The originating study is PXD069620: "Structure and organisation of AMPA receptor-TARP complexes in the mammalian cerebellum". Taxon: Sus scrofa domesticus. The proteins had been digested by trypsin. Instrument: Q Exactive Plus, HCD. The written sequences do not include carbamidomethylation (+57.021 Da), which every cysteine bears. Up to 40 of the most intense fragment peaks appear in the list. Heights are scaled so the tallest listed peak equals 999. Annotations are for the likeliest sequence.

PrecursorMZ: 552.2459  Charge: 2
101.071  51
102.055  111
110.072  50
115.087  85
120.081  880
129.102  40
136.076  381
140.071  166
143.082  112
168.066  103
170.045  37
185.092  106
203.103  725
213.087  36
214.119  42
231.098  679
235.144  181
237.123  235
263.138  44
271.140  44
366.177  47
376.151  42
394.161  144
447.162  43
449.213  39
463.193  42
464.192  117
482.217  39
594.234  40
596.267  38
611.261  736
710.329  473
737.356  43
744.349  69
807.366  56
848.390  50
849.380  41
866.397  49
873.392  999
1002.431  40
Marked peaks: immonium E (102.055); immonium F (120.081); immonium Y (136.076); a_2 (203.103); b_2-H2O (213.087); b_2 (231.098); int. YV-CO (235.144); int. YV (263.138); b_3-H2O (376.151); b_3 (394.161); y_3-NH3 (447.162); y_3 (464.192); y_4-NH3 (594.234); y_4 (611.261); y_5 (710.329); y_6 (873.392); y_7 (1002.431)
Candidate: TEYVFCRE
Estimated confidence: high, 99%
Formula: C48H70N12O16S
Precursor error: +1.7 ppm
Explained intensity: 78%
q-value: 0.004
Neutral mass: 1102.477 Da
Termini: one end was not made by the enzyme
Order not shown by the fragments: C6-E8